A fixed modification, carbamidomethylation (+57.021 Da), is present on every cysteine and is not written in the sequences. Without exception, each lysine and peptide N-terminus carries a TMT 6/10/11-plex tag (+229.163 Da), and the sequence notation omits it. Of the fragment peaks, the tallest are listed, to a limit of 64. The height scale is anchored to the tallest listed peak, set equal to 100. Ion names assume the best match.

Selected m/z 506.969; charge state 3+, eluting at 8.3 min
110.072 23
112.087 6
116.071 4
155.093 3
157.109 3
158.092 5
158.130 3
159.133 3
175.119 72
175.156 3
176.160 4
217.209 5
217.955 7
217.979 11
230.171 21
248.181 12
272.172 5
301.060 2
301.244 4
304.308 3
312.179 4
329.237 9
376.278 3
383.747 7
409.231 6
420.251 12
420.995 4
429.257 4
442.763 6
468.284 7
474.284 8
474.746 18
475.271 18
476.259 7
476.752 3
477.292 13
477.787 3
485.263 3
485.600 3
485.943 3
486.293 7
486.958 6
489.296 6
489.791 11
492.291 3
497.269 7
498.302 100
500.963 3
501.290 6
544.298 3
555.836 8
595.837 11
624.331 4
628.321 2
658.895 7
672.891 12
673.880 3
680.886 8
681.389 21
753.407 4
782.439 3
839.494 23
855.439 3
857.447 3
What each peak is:
| m/z | ion |
|---|---|
| 175.119 | y1+ |
| 312.179 | y2+ |
| 409.231 | y3+ |
| 383.747 | y4++ |
| 595.837 | y8++ |
| 329.237 | b1+ |
| 753.407 | b5+ |
| 555.836 | b6++ |
| 672.891 | b8++ |
| 157.109 | y1-H2O+ |
| 158.092 | y1-NH3+ |
| 301.244 | a1+ |
| 500.963 | precursor-H2O+++ |
| 501.290 | precursor-NH3+++ |
| 110.072 | imm. H |
| 112.087 | imm. R-NH3 |
| 230.171 | intact tag |
First choice: VHTGEKPHR
Match probability: 99%
Molecular formula: C61[13C]8H113N19[15N]2O17
Backbone bonds with an ion: 5 of 8
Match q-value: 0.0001
Source protein: Zinc finger protein 771 (Zfp771, F1M1R7)
Species: Rattus norvegicus
Measured neutral mass: 1517.885 Da

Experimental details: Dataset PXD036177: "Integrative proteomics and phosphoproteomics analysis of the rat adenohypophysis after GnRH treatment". Sample: Rattus norvegicus. Conditions of this sample: material: adenohypophysis; multiplexed conditions: negative control and GnRH (gonadorelin) treated. Digestion was done with trypsin. Peptides were fragmented with HCD and the spectra were recorded on Q Exactive HF.